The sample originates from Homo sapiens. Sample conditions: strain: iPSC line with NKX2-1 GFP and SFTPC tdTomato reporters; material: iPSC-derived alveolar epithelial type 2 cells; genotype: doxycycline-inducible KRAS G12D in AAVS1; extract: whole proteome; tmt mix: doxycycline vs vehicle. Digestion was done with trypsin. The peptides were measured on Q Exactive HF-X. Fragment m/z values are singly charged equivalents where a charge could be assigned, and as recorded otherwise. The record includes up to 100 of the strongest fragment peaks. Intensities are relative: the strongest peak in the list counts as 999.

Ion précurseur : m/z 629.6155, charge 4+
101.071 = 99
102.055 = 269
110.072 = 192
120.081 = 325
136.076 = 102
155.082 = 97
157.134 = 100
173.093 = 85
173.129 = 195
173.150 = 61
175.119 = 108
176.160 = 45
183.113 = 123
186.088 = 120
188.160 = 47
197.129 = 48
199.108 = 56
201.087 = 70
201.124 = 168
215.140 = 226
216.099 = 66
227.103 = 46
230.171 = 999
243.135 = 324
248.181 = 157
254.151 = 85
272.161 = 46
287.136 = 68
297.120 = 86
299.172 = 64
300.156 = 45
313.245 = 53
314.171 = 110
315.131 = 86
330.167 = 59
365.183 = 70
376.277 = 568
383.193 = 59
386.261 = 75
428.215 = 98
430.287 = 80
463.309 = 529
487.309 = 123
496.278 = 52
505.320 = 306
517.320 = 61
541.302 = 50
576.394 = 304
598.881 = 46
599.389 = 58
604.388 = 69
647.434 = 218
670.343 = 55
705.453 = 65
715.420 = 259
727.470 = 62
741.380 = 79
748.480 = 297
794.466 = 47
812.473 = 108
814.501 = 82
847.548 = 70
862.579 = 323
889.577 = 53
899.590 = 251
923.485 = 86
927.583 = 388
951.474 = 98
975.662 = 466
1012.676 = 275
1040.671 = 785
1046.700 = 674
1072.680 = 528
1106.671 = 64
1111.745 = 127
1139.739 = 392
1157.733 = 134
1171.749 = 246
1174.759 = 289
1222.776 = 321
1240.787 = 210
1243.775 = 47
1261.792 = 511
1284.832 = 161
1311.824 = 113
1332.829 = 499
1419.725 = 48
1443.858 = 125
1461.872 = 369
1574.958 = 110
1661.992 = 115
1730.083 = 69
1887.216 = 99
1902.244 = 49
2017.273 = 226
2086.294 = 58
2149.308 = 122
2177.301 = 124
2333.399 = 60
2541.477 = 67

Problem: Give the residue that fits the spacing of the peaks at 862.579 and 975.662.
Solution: The gap equals 113.083 and corresponds to leucine or isoleucine (L/I), which has a residue mass of 113.084.

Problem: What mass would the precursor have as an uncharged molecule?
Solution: Applying (m/z − 1.00728) × 4 yields 2514.433 Da.

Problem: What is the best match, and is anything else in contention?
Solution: LEGQLEALSLEASQALK(tmt)EK(tmt)
Posterior probability: 99%
Lower-ranked matches: none

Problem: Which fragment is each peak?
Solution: imm(Q) at 101.071, imm(E) at 102.055, a2 at 215.140, cleaved tag at 230.171, b2 at 243.135, a3 at 272.161, internal ASQ at 287.136, internal EGQ-H2O at 297.120, internal GQL at 299.172, b3 at 300.156, internal LEA at 314.171, internal EGQ at 315.131, internal SLE at 330.167, y1 at 376.277, b4 at 428.215, y2-H2O at 487.309, y2 at 505.320, b5 at 541.302, b6 at 670.343, b7 at 741.380, y3 at 862.579, b9-H2O at 923.485, y4 at 975.662, y5 at 1046.700, y6-NH3 at 1157.733, y6 at 1174.759, y7-H2O at 1243.775, y7 at 1261.792, y8 at 1332.829, y9-H2O at 1443.858, y9 at 1461.872, y10 at 1574.958, y11 at 1661.992

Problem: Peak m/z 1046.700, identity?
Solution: The peak at m/z 1046.700 comes from y5, that is, the last 5 residues (ALKEK), charge 1+.

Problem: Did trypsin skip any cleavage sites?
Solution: 1, C-terminal to K17.